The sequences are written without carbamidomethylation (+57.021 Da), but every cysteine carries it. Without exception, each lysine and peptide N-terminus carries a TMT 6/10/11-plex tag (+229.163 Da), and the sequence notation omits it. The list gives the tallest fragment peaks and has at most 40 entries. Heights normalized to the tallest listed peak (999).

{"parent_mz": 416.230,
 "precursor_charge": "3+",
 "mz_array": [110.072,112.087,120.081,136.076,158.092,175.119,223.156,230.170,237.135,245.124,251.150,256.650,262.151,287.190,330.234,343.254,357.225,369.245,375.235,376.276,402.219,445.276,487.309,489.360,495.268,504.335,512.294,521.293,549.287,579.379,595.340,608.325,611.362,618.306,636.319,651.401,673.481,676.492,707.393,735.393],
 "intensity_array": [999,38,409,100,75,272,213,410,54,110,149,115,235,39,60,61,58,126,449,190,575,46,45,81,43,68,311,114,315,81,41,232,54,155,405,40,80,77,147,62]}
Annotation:
H immonium: 110.07
R-NH3 immonium: 112.09
F immonium: 120.08
y1-NH3: 158.09
y1: 175.12
internal-HI-CO: 223.16
tag ion: 230.17
internal-VH: 237.14
y2-NH3: 245.12
internal-HI: 251.15
y4^2: 256.65
y2: 262.15
b1: 287.19
y3-H2O: 357.23
y3: 375.24
b2: 402.22
y4-NH3: 495.27
y4: 512.29
a3: 521.29
b3: 549.29
a4: 608.33
y5: 611.36
b4-H2O: 618.31
b4: 636.32
a5: 707.39
b5: 735.39
Top hit: GDFSVHISR
Conf.: 0.99
Modified residues: only the fixed ones; Elemental formula: C52[13C]4H88N15[15N]O16; Calculated mass: 1245.6669 Da; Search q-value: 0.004; Organism: Homo sapiens; Neutral mass: 1245.668 Da; Order not shown by the fragments: none

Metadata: The sample was prepared from Homo sapiens. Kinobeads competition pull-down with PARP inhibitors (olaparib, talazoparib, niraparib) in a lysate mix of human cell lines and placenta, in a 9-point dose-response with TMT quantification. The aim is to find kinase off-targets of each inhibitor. Lysate mix (HEK293, K-562, placenta, HepG2) incubated with kinobeads and inhibitor dose series (30 uM start, 5-fold dilution); TMT labelled, no offline fractionation, Orbitrap LC-MS/MS. Conditions of this sample: material: lysate mix of HEK293, K-562, HepG2 cells and placenta; method: kinobeads pull-down, TMT labelled. Proteins were subjected to digestion with trypsin.